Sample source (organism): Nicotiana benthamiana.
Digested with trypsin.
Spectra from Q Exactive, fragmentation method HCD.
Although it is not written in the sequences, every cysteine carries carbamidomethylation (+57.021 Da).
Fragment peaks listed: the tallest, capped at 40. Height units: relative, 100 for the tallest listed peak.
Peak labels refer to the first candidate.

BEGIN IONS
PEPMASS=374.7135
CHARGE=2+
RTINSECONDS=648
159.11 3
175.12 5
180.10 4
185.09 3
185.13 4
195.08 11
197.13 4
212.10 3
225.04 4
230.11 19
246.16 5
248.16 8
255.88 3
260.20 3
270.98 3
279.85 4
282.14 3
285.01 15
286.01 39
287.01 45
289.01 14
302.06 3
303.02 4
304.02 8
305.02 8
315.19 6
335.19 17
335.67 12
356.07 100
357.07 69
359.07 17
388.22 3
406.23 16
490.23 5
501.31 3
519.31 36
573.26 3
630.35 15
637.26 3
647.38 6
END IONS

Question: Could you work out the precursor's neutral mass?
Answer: 747.412 Da, where the mass equals 2 times (m/z − 1.00728).

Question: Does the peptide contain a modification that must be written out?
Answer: The answer is no.

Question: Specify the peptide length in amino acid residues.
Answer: It has 7 residues.

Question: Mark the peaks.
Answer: y2 248.16; y3 335.19; y4 406.23; y5 519.31; y6 647.38; b2 230.11; y4-H2O 388.22; y5-H2O 501.31; y6-NH3 630.35; y6-H2O²⁺ 315.19; b2-H2O 212.10

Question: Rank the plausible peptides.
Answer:
1. TQLASTK - 99%

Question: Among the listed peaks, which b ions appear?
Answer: b2.

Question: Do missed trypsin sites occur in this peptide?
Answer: No.

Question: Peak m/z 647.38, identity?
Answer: mz=647.38; ion=y6; description=the last 6 residues (QLASTK), charge 1+